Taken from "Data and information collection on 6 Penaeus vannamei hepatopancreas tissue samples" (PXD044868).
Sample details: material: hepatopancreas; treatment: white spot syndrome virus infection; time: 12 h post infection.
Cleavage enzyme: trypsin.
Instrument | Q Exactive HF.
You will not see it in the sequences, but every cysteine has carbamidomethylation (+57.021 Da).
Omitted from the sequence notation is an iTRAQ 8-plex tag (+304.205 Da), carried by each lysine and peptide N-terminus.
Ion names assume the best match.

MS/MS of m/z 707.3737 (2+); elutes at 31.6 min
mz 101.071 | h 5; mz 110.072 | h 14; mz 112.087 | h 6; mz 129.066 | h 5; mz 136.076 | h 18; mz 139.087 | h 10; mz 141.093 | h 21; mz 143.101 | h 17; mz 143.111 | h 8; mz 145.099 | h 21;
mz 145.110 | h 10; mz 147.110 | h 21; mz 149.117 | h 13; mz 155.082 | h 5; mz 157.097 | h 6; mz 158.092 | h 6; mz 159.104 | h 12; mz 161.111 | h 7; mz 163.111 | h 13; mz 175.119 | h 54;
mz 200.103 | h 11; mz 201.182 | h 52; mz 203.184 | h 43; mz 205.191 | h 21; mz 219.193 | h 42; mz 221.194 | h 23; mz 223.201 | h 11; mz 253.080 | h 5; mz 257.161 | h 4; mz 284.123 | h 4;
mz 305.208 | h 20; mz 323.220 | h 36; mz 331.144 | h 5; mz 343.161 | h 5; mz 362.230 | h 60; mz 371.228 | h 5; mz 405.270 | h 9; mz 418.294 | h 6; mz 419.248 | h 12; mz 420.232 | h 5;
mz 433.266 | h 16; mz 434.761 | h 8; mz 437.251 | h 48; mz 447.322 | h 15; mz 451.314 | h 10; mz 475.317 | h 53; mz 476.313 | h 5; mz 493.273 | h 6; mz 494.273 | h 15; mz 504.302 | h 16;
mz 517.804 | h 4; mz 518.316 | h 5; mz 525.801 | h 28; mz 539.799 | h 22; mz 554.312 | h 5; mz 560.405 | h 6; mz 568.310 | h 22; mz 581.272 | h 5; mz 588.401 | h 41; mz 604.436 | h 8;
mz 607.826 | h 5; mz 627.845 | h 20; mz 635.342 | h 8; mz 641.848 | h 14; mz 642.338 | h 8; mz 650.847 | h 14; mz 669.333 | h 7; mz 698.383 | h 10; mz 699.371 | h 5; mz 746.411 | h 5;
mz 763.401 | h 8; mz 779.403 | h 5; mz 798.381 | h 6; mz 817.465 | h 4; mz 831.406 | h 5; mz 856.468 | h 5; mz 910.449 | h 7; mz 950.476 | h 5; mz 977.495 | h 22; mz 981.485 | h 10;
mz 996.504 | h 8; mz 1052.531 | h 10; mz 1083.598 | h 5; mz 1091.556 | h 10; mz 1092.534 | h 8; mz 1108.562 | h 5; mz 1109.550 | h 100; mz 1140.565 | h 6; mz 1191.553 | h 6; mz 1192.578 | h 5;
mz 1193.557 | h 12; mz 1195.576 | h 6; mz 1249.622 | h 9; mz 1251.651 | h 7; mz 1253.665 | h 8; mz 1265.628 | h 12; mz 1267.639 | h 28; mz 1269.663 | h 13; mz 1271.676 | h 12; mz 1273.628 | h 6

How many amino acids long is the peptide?
10 residues.

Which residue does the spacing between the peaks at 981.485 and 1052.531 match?
Observed difference: 71.046. Matching residue: alanine (A). Residue mass: 71.037.

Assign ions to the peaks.
101.071	immonium Q
112.087	immonium R-NH3
136.076	immonium Y
158.092	y1-NH3
175.119	y1
257.161	y2-NH3
331.144	internal AMQ
343.161	internal QVD
362.230	b1
405.270	a2
420.232	y3-NH3
433.266	b2
437.251	y3
476.313	a3
504.302	b3
635.342	b4
698.383	precursor-H2O++
763.401	b5
779.403	y6
910.449	y7
977.495	b7
981.485	y8
1052.531	y9
1140.565	b8

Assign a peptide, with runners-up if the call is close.
GAAMQVDYVR
Assignment confidence: 0.99

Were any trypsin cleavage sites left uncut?
None were missed.

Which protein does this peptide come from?
Beta-1,3-glucan binding protein (C7M84_006199, A0A423TFV7), residues 378 to 387 (not unique: other genes encoding it, 4).